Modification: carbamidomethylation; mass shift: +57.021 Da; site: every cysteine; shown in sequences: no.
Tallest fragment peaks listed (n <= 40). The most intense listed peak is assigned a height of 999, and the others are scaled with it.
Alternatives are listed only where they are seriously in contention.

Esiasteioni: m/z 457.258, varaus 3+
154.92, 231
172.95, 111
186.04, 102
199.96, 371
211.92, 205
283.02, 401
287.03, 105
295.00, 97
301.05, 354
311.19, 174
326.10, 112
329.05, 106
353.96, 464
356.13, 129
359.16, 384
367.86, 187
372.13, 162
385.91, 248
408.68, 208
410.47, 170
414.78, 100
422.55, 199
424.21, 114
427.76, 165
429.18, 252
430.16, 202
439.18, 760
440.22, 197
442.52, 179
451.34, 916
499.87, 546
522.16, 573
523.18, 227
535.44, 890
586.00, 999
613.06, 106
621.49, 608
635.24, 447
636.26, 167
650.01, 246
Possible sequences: {"AGATADLGVSVRPR": "confident"}
Mods: none; Molecular formula: C57H100N20O19; Theoretical neutral mass: 1368.7474 Da; Backbone bonds with an ion: 9 of 13; Species: Escherichia coli; Order not fixed by the main ion series: V9-S10, V11-R14
Identified fragments:
199.96: b3
301.05: b4 or b7(2+)
329.05: b8(2+)
372.13: b5
385.91: y7(2+)
414.78: y12(3+)
422.55: b10(2+)
442.52: y8(2+)
451.34: precursor-H2O(3+)
499.87: y9(2+)
535.44: y10(2+)
586.00: y11(2+)
621.49: y12(2+)
650.01: y13(2+)

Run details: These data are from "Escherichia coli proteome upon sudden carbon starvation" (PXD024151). Sample organism: Escherichia coli. The study compares the proteome of Escherichia coli in exponential growth in LB with cells that were suddenly shifted to carbon-free M9 salts for 4 hours. Each condition has two biological replicates, analysed label-free. Recorded for this sample: material: cells. Peptides were generated by digestion with trypsin. For these measurements the instrument was LTQ Orbitrap Elite and fragmentation was done by CID. The fragment scans are low resolution (about ±0.5 m/z).